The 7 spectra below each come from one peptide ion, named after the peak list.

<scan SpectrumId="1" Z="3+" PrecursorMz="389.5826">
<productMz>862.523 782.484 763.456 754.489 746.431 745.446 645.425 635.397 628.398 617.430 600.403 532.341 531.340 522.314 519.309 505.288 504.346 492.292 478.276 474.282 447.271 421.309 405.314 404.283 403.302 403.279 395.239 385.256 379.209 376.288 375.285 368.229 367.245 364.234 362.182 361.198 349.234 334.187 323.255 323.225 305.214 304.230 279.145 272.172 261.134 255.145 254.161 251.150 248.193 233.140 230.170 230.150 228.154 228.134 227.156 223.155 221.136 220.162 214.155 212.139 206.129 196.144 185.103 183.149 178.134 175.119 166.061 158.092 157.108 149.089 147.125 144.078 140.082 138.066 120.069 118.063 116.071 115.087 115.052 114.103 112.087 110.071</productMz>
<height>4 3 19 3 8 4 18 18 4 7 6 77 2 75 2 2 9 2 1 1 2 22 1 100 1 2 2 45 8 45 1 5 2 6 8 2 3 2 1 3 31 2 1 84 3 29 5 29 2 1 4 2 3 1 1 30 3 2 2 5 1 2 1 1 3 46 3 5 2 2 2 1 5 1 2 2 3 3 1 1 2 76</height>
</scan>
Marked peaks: 175.119 (y1 +R), 272.172 (y2 +P), 385.256 (y3 +I), 522.314 (y4 +H), 635.397 (y5 +I), 763.456 (y6 +Q), 404.283 (b1 +(tmtpro)-V), 532.341 (b2 +Q), 645.425 (b3 +I), 782.484 (b4 +H), 157.108 (y1-H2O), 158.092 (y1-NH3), 254.161 (y2-H2O), 255.145 (y2-NH3), 367.245 (y3-H2O), 368.229 (y3-NH3), 505.288 (y4-NH3), 746.431 (y6-NH3), 628.398 (b3-NH3), 376.288 (a1), 504.346 (a2), 617.430 (a3), 754.489 (a4), 223.155 (internal-IH-CO), 251.150 (internal-IH), 364.234 (internal-IHI), 379.209 (internal-QIH), 492.292 (internal-QIHI), 110.071 (imm. H), 112.087 (imm. R-NH3), 305.214 (cleaved tag)
Peptide call: (tmtpro)-VQIHIPR
Confidence: confident
Formula: C47[13C]7H92N14[15N]2O12
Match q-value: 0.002
Protein's organism: Mus musculus
Neutral mass: 1165.726 Da
Termini: one end was not made by the enzyme

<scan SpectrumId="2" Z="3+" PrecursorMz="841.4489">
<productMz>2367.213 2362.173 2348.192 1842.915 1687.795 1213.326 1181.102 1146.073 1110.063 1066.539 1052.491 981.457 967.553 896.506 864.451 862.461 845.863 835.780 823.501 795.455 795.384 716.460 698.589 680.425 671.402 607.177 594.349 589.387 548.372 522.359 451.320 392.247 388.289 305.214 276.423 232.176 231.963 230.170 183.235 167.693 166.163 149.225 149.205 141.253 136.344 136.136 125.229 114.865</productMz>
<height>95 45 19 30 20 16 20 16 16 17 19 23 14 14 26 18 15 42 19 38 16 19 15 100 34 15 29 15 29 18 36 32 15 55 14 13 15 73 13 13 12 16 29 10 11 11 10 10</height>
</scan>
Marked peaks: 451.320 (y1 +K(tmtpro)), 522.359 (y2 +A), 680.425 (y4 +GT), 795.455 (y5 +D), 671.402 (y8++ +GGK(tmtpro)), 392.247 (b1 +(tmtpro)-S), 795.384 (b5), 981.457 (b7 +GE), 1052.491 (b8 +A), 864.451 (b12++), 1842.915 (b13 +D), 835.780 (parent-NH3+++), 305.214 (cleaved tag)
Peptide call: (tmtpro)-SAGGW(diox)GEAEGGK(tmtpro)DGTAK(tmtpro)
Confidence: probable
Formula: C89[13C]21H175N23[15N]6O37
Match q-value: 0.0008
Protein's organism: Mus musculus
Neutral mass: 2521.325 Da

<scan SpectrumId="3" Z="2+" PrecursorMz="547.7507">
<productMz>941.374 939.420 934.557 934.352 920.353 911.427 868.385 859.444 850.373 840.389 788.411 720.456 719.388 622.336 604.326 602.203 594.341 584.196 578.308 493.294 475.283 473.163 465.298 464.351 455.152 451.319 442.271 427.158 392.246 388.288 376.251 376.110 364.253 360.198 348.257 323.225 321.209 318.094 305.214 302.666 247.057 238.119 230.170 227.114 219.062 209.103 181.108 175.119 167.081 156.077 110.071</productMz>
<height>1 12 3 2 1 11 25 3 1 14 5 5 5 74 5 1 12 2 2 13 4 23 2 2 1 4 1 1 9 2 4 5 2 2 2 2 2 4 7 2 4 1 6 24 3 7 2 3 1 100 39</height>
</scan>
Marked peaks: 156.077 (y1 +H), 227.114 (y2 +A), 376.110 (y3 +C[+45.9877]), 473.163 (y4 +P), 602.203 (y5 +E), 392.246 (b1 +[+304.2071]-S), 493.294 (b2 +T), 622.336 (b3 +E), 719.388 (b4 +P), 868.385 (b5 +C[+45.9877]), 939.420 (b6 +A), 209.103 (y2-H2O), 455.152 (y4-H2O), 584.196 (y5-H2O), 475.283 (b2-H2O), 604.326 (b3-H2O), 850.373 (b5-H2O), 364.253 (a1), 465.298 (a2), 594.341 (a3), 840.389 (a5), 911.427 (a6), 219.062 (internal-PC[+45.9877]-CO), 247.057 (internal-PC[+45.9877]), 318.094 (internal-PC[+45.9877]A), 110.071 (imm. H), 305.214 (cleaved tag)
Peptide call: [+304.2071]-STEPC[+45.9877]AH
Confidence: probable
Neutral mass: 1093.487 Da

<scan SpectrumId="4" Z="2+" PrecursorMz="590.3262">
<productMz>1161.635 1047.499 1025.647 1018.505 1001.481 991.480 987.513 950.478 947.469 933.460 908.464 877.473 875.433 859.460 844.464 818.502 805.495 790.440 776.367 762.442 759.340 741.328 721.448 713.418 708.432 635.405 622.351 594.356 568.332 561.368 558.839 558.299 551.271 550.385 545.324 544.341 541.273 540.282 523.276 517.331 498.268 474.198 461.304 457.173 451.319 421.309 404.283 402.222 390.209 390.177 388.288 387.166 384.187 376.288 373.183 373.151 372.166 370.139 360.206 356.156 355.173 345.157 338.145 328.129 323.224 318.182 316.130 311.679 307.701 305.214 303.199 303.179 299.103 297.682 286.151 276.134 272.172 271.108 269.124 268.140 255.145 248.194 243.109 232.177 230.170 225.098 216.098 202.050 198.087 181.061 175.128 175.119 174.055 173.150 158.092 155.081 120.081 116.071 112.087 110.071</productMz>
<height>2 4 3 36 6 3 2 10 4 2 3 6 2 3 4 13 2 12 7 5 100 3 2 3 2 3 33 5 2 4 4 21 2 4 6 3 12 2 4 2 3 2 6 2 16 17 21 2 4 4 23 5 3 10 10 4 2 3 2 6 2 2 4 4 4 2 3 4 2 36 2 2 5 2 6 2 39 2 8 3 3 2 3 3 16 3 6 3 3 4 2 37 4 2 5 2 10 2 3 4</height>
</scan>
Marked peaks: 175.119 (y1 +R), 303.179 (y2 +Q), 390.209 (y3 +S), 558.299 (y5 +PA), 776.367 (y6 +W(diox)), 404.283 (b1 +(tmtpro)-V), 622.351 (b2 +W(diox)), 790.440 (b4 +PA), 877.473 (b5 +S), 158.092 (y1-NH3), 286.151 (y2-NH3), 373.183 (y3-NH3), 541.273 (y5-NH3), 759.340 (y6-NH3), 859.460 (b5-H2O), 987.513 (b6-H2O), 376.288 (a1), 594.356 (a2), 762.442 (a4), 198.087 (internal-SQ-H2O), 216.098 (internal-SQ), 316.130 (internal-W(diox)P), 384.187 (internal-PASQ), 387.166 (internal-W(diox)PA), 474.198 (internal-W(diox)PAS), 112.087 (imm. R-NH3), 305.214 (cleaved tag)
Peptide call: (tmtpro)-VW(diox)PASQR
Confidence: probable
Formula: C46[13C]7H83N13[15N]2O15
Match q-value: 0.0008
Protein's organism: Mus musculus
Neutral mass: 1178.638 Da

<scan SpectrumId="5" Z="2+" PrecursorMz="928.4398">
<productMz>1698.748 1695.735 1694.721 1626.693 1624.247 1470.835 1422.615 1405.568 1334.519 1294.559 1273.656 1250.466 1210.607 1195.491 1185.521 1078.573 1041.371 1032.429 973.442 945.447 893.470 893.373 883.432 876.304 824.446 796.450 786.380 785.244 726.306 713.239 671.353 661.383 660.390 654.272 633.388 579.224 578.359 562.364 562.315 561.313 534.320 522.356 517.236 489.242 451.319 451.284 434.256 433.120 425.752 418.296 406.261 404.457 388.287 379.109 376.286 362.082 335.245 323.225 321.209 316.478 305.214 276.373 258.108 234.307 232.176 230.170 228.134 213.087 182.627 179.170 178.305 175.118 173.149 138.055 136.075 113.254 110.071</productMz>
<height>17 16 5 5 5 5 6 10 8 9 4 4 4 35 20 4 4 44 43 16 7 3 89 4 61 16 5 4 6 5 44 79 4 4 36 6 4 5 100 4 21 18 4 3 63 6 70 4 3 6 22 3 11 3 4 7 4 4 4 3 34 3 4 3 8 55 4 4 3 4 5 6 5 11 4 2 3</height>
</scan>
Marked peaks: 451.319 (y1 +K[+304.2071]), 522.356 (y2 +A), 671.353 (y3 +C[+45.9877]), 786.380 (y4 +D), 883.432 (y5 +P), 1032.429 (y6 +C[+45.9877]), 1195.491 (y7 +Y), 1294.559 (y8 +V), 1422.615 (y9 +Q), 434.256 (b1 +[+304.2071]-E), 562.315 (b2 +Q), 661.383 (b3 +V), 824.446 (b4 +Y), 973.442 (b5 +C[+45.9877]), 1185.521 (b7 +PD), 1334.519 (b8 +C[+45.9877]), 406.261 (a1), 534.320 (a2), 633.388 (a3), 796.450 (a4), 945.447 (a5), 213.087 (internal-PD), 228.134 (internal-QV), 362.082 (internal-C[+45.9877]PD), 433.120 (internal-PDC[+45.9877]A), 136.075 (imm. Y), 305.214 (cleaved tag)
Peptide call: [+304.2071]-EQVYC[+45.9877]PDC[+45.9877]AK[+304.2071]
Confidence: probable
Protein's organism: Mus musculus
Neutral mass: 1854.865 Da

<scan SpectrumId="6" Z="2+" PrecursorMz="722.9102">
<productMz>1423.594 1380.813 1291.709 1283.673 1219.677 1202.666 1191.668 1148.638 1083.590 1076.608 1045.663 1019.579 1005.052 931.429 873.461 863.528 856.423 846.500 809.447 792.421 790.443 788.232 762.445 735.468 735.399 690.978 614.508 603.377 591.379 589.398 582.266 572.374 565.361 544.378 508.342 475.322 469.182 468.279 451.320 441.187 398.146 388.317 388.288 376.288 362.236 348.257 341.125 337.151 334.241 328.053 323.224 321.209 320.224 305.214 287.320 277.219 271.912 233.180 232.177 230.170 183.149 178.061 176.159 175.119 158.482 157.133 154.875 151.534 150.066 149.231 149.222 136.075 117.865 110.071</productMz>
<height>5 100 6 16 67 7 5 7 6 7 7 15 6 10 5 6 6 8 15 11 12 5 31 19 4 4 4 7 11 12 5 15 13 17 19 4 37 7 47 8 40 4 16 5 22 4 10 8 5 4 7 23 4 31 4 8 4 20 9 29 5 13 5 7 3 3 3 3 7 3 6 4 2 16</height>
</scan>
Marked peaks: 451.320 (y1 +K(tmtpro)), 508.342 (y2 +G), 873.461 (y4 +W(diox)M(ox)), 1083.590 (y6 +PI), 362.236 (b1 +(tmtpro)-G), 572.374 (b3 +PI), 790.443 (b4 +W(diox)), 591.379 (y3-CH4SO), 809.447 (y4-CH4SO), 856.423 (y4-NH3), 1019.579 (y6-CH4SO), 334.241 (a1), 544.378 (a3), 762.445 (a4), 305.214 (cleaved tag)
Peptide call: (tmtpro)-GPIW(diox)M(ox)GK(tmtpro)
Confidence: probable
Formula: C53[13C]14H107N11[15N]4O17S
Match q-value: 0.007
Protein's organism: Mus musculus
Neutral mass: 1443.806 Da

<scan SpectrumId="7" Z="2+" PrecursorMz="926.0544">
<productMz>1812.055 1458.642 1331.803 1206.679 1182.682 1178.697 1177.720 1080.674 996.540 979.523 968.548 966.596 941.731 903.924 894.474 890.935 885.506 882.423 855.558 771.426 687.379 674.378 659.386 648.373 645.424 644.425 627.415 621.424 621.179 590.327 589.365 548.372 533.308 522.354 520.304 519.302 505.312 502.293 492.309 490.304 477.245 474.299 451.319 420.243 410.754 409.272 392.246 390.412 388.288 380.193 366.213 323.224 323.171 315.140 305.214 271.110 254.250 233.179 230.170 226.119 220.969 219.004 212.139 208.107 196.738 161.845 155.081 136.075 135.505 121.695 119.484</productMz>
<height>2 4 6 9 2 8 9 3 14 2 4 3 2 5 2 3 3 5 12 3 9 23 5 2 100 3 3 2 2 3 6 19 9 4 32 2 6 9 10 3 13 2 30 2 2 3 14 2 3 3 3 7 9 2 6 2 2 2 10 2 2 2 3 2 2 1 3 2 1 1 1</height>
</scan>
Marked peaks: 451.319 (y1 +K(tmtpro)), 548.372 (y2 +P), 645.424 (y3 +P), 855.558 (y5 +PL), 492.309 (y6++ +Q), 1080.674 (y7 +P), 1177.720 (y8 +P), 589.365 (y8++), 1331.803 (y10 +PG), 392.246 (b1 +(tmtpro)-S), 520.304 (b2 +Q), 674.378 (b4 +PG), 771.426 (b5 +P), 996.540 (b7 +PQ), 1206.679 (b9 +PL), 627.415 (y3-H2O), 966.596 (y6-NH3), 502.293 (b2-H2O), 979.523 (b7-NH3), 968.548 (a7), 155.081 (internal-PG), 226.119 (internal-QP), 323.171 (internal-PPQ), 380.193 (internal-QPGP), 477.245 (internal-PGPPQ), 533.308 (internal-PPQPL), 305.214 (cleaved tag)
Peptide call: (tmtpro)-SQPGPPQPLPPK(tmtpro)
Confidence: confident
Formula: C73[13C]14H141N17[15N]4O22
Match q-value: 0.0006
Protein's organism: Mus musculus
Neutral mass: 1850.094 Da
Termini: one end was not made by the enzyme

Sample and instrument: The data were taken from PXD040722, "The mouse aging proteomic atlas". The sample derives from Mus musculus. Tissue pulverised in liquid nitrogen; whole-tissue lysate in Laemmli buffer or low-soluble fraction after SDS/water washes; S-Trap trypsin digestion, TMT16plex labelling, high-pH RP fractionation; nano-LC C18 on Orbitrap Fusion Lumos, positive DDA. The digest was prepared with trypsin. Run on Orbitrap Fusion Lumos.